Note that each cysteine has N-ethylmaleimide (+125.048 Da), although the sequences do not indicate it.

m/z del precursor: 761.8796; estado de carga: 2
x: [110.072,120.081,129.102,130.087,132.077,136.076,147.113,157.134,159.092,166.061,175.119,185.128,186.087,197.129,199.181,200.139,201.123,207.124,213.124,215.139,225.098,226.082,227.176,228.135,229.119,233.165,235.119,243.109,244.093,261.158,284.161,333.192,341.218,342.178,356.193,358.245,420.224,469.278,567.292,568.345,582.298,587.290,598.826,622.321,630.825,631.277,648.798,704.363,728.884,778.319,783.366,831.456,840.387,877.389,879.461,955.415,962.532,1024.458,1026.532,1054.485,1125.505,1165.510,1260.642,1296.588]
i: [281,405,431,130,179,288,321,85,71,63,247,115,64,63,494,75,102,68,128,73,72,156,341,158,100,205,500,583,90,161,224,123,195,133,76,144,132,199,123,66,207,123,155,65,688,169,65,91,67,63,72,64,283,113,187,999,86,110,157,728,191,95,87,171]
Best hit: LLNQVN(deam)GSEFSWK, probability 99%
PTMs: deamidation on N6; Chemical formula: C69H103N17O22; Precursor mass error: -1.1 ppm; Matched intensity: 52%; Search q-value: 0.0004; From protein: Exportin-1 (emb, Q9TVM2); Residues: 472-484; Residues whose order the peaks leave open: S8-E9
Matched peaks:
147.113  y1+
333.192  y2+
420.224  y3+
567.292  y4+
783.366  y6+
840.387  y7+
955.415  y8+
1054.485  y9+
1296.588  y11+
648.798  y11++
227.176  b2+
341.218  b3+
469.278  b4+
568.345  b5+
129.102  y1-H2O+
130.087  y1-NH3+
1165.510  y10-NH3+
199.181  a2+
200.139  int(LN-CO)
228.135  int(LN)
243.109  int(NQ)
342.178  int(NQV)
356.193  int(LNQ)
120.081  immonium F
159.092  immonium W

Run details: Biological source: Drosophila melanogaster. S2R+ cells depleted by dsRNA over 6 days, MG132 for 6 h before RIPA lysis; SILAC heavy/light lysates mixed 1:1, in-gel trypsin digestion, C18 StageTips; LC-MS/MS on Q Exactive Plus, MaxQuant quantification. Digestion: trypsin. Peptides were fragmented with HCD and the spectra were recorded on Q Exactive Plus.